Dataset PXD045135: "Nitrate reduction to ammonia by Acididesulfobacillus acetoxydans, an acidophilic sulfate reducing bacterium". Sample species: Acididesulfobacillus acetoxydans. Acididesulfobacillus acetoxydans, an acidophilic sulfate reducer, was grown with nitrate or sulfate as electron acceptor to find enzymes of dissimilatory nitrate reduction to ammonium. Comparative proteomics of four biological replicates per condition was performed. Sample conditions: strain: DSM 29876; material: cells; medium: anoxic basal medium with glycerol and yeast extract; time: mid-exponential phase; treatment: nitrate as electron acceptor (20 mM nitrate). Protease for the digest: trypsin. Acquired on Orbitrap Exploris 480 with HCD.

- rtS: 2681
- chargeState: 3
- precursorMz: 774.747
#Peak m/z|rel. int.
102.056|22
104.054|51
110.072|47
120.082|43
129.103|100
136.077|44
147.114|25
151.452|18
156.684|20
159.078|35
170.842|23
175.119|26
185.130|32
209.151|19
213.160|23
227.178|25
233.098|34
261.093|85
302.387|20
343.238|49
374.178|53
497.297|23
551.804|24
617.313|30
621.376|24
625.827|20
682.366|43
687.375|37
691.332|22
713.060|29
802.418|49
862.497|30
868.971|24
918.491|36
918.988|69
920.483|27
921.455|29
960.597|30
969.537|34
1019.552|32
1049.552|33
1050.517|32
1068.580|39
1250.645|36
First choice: MELLTDLYVSELIGKPVMDR (90%)
Mods: none; Cleavages seen: 5 of 19; Measured neutral mass: 2321.219 Da; Residues whose order the peaks leave open: M1-E2, T5-K15, P16-D19
Labelled peaks: {"175.12": "y_1", "617.31": "y_5", "918.49": "y_16++", "261.09": "b_2", "374.18": "b_3", "233.10": "a_2", "102.06": "E immonium", "104.05": "M immonium", "136.08": "Y immonium", "918.99": "y_16++ 13C"}